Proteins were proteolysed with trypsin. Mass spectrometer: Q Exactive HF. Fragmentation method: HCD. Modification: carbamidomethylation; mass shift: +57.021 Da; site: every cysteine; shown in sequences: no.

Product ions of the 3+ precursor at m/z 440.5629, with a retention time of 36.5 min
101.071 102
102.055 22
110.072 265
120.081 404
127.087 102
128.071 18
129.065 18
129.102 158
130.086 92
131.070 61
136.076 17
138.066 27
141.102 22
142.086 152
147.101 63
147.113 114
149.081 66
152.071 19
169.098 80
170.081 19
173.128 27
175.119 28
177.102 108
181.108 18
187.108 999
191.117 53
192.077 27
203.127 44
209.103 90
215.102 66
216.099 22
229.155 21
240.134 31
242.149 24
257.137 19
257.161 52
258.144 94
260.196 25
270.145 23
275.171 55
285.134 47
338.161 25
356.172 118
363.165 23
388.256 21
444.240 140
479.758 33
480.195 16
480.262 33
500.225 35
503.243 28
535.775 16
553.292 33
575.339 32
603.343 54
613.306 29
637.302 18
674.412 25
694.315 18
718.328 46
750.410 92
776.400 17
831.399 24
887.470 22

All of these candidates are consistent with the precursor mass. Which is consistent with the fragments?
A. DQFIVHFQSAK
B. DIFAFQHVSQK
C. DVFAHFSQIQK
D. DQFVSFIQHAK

C

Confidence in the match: 99%
Peak identities: 101.07 Imm-Q | 110.07 Imm-H | 120.08 Imm-F | 129.10 y1-18 | 130.09 y1-17 | 147.11 y1 | 181.11 int. AH-28 | 187.11 a2 | 209.10 int. AH | 215.10 b2 | 216.10 int. SQ | 242.15 int. QI | 257.14 int. HF-28 | 257.16 y2-18 | 258.14 y2-17 | 275.17 y2 | 285.13 int. HF | 356.17 int. FAH | 363.17 int. FSQ | 388.26 y3 | 444.24 y7^2 | 479.76 y8^2 | 480.26 y8^2 iso1 | 500.23 int. HFSQ | 503.24 int. FAHF | 553.29 y9^2 | 603.34 y5 | 750.41 y6 | 887.47 y7